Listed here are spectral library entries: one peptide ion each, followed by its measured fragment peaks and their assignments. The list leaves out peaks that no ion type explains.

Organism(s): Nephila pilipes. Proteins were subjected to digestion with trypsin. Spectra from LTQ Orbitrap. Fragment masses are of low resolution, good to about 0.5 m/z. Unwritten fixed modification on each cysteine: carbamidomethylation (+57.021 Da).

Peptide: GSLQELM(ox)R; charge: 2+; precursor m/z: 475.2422
| 692.37 | 100 | (y5)
| 230.15 | 17 | (a3)
| 564.30 | 17 | (y4)
| 257.97 | 17 | (b3)
| 466.20 | 14 | (precursor-H2O++)
| 435.26 | 6 | (y3)
| 775.23 | 4 | (b7)
| 515.16 | 4 | (b5)
| 322.08 | 4 | (y2)
| 386.18 | 3 | (b4)
| 239.96 | 3 | (b3-H2O)
| 628.19 | 3 | (b6)
| 346.77 | 2 | (y5++)
| 565.41 | 1 | (y4 13C)
Certainty: 0.99

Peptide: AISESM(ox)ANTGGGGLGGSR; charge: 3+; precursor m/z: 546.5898
| 376.27 | 100 | (y4)
| 631.65 | 91 | (b14++)
| 718.37 | 66 | (y16-H2O++)
| 660.18 | 36 | (y8 or b15++)
| 622.85 | 30 | (b14-H2O++)
| 528.53 | 25 | (y6-H2O)
| 1149.38 | 20 | (b13)
| 319.14 | 17 | (y3)
| 727.36 | 14 | (y16++)
| 575.21 | 13 | (b13++)
| 651.35 | 11 | (b15-H2O++)
| 717.65 | 10 | (y9)
| 489.45 | 10 | (y5)
| 566.46 | 9 | (b13-H2O++)
| 480.67 | 9 | (b10-H2O++)
| 518.23 | 8 | (b11++)
| 603.40 | 8 | (y7)
| 635.17 | 7 | (b6)
| 409.72 | 6 | (y10++)
| 461.19 | 5 | (b9++)
| 509.43 | 5 | (b11-H2O++)
| 358.24 | 5 | (y4-H2O)
| 732.36 | 4 | (b17++)
| 185.08 | 3 | (b2)
| 1131.52 | 3 | (b13-H2O)
| 502.50 | 3 | (y12++)
| 488.30 | 2 | (b5)
| 330.70 | 2 | (y8++)
Certainty: 0.99

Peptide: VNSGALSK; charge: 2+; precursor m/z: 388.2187
| 379.17 | 100 | (precursor-H2O++)
| 562.32 | 47 | (y6)
| 214.06 | 17 | (b2)
| 676.34 | 10 | (y7)
| 475.35 | 5 | (y5)
| 197.13 | 5 | (b2-NH3)
| 301.16 | 5 | (b3)
| 563.39 | 4 | (y6 13C)
| 347.26 | 2 | (y3)
| 658.38 | 2 | (y7-H2O)
| 234.11 | 2 | (y2)
| 147.15 | 1 | (y1)
Certainty: 0.99